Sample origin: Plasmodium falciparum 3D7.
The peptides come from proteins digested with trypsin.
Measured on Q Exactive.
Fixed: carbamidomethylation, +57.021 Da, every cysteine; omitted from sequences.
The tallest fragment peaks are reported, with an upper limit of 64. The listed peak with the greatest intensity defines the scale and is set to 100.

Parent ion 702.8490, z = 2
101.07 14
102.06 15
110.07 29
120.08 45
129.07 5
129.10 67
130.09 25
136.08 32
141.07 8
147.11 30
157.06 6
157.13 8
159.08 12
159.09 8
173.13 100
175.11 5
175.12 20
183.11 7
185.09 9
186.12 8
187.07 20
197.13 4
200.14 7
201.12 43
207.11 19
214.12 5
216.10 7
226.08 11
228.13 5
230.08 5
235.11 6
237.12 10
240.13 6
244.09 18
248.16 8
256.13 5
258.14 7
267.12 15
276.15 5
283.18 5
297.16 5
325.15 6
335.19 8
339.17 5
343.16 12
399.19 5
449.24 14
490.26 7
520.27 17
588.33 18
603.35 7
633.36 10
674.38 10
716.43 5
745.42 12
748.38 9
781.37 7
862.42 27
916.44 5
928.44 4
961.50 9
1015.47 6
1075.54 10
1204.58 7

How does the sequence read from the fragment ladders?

Precursor m/z = 702.8490, charge = 2+, neutral mass = 1403.683 Da.

y series, C-terminal residue first, counted from water plus a proton (19.018):
y1 147.11: +128.09 = K
y2 248.16: +101.05 = T
y3 335.19: +87.03 = S
y4 449.24: +114.05 = N
y5 520.27: +71.03 = A
y6 633.36: +113.09 = L/I
y7 748.38: +115.02 = D
y8 862.42: +114.04 = N
y9 961.50: +99.08 = V
y10 1075.54: +114.04 = N
y11 1204.58: +129.04 = E
Last y -> MH+ (whole peptide): 200.11 = a gap, perhaps L/I + S, or T + V

Together the steps give (200.11 Da)ENVNDLANSTK, with each open stretch written as its mass. L is written for L/I.

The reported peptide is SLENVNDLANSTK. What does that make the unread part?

SL accounts for the 200.11 gap (calc. 200.116).
The whole peptide comes to 1403.689 Da, against 1403.683 measured.

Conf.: 99%
Annotated peaks:
147.11 y1
248.16 y2
335.19 y3
449.24 y4
520.27 y5
633.36 y6
748.38 y7
862.42 y8
961.50 y9
1075.54 y10
1204.58 y11
201.12 b2
129.10 y1-H2O
130.09 y1-NH3
183.11 b2-H2O
173.13 a2
325.15 int. ENV-H2O
343.16 int. ENV
102.06 imm. E